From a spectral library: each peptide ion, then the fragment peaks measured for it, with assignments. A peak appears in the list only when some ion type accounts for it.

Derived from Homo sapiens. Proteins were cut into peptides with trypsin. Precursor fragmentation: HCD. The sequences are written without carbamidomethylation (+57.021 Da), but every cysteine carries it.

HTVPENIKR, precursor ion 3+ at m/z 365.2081
102.055 : 9 [immonium E],
110.072 : 100 [immonium H],
112.087 : 7 [immonium R-NH3],
158.092 : 6 [y1-NH3],
173.129 : 21 [int TV-CO],
175.119 : 48 [y1],
183.113 : 6 [int TV-H2O],
199.107 : 3 [int PE-CO],
201.123 : 3 [int TV],
221.104 : 3 [b2-H2O],
227.103 : 6 [int PE],
239.113 : 17 [b2],
286.188 : 3 [y2-NH3],
303.213 : 20 [y2],
320.172 : 13 [b3-H2O],
338.182 : 34 [b3],
359.207 : 10 [parent-H2O³⁺],
378.722 : 25 [y6²⁺],
416.295 : 13 [y3],
513.315 : 7 [y4-NH3],
530.340 : 19 [y4],
546.267 : 3 [b5-H2O],
564.276 : 6 [b5],
659.377 : 8 [y5],
756.433 : 20 [y6]
Match probability: 0.99